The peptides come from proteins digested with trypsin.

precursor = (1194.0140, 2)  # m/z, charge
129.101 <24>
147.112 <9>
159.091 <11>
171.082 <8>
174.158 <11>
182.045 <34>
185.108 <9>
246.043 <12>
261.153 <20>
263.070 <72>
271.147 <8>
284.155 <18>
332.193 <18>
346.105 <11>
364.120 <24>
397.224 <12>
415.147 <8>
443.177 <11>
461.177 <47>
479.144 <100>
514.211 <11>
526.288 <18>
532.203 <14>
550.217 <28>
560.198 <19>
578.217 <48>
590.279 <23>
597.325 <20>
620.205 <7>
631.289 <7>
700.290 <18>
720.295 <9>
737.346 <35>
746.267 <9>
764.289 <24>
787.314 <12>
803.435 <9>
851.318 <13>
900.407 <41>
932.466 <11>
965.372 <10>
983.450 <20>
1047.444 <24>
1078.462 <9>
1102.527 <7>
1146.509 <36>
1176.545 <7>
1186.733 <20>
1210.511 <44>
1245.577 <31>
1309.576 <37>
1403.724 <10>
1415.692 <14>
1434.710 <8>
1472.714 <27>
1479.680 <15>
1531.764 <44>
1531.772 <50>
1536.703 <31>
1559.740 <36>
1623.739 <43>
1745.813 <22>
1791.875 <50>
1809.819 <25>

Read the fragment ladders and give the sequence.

The precursor is at m/z 1194.0140, its charge is 2+, and its neutral mass is 2386.013 Da.

y ions in order from the C-terminus, measured from water plus a proton (19.018):
y1 147.112: +128.094 = K
y2 261.153: +114.041 = N
y3 332.193: +71.040 = A
y5 590.279: +258.086 = maybe E + E
y6 737.346: +147.067 = F
y7 900.407: +163.061 = Y
y8 1047.444: +147.037 = M(+15.99)
y9 1210.511: +163.067 = Y
y10 1309.576: +99.065 = V
y12 1479.680: +170.104 = maybe A + V, or G + L/I; order not shown
y13 1536.703: +57.023 = G
y14 1623.739: +87.036 = S
y15 1809.819: +186.080 = W
The whole peptide (MH+) lies 577.20 above the last y ion, matching an unassigned stretch

Start at 1.007 (a proton) and follow the b series from the N-terminus:
b2 263.070: +262.063 = maybe D + M(+15.99), or M + M; order not shown
b3 364.120: +101.050 = T
b4 479.144: +115.024 = D
b5 578.217: +99.073 = V
b6 764.289: +186.072 = W
b7 851.318: +87.029 = S
b 965.372: +114.054 = maybe N, or G + G
b 1078.462: +113.090 = L/I

From b 965.372, y 1479.680 and the neutral mass: 57.02 = G

These singly charged ions give only part of the sequence: {262.063}TDVWSGGLVYM(ox)YF{258.086}ANK. Leu and Ile weigh the same, so both are written L.

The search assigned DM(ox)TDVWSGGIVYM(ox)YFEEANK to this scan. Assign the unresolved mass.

DM(ox) accounts for the 262.063 gap (calc. 262.062).
EE accounts for the 258.086 gap (calc. 258.085).
The peptide's calculated mass is 2386.013 Da.

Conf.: almost certain
Peaks accounted for:
147.112 y1
261.153 y2
332.193 y3
590.279 y5
737.346 y6
900.407 y7
1047.444 y8
1210.511 y9
1309.576 y10
1479.680 y12
1536.703 y13
1623.739 y14
1809.819 y15
263.070 b2
364.120 b3
479.144 b4
578.217 b5
764.289 b6
851.318 b7
965.372 b9
1078.462 b10
129.101 y1-H2O
983.450 y8-CH4SO
1146.509 y9-CH4SO
1245.577 y10-CH4SO
1415.692 y12-CH4SO
1472.714 y13-CH4SO
1559.740 y14-CH4SO
1745.813 y15-CH4SO
346.105 b3-H2O
415.147 b4-CH4SO
514.211 b5-CH4SO
560.198 b5-H2O
700.290 b6-CH4SO
550.217 a5
159.091 W immonium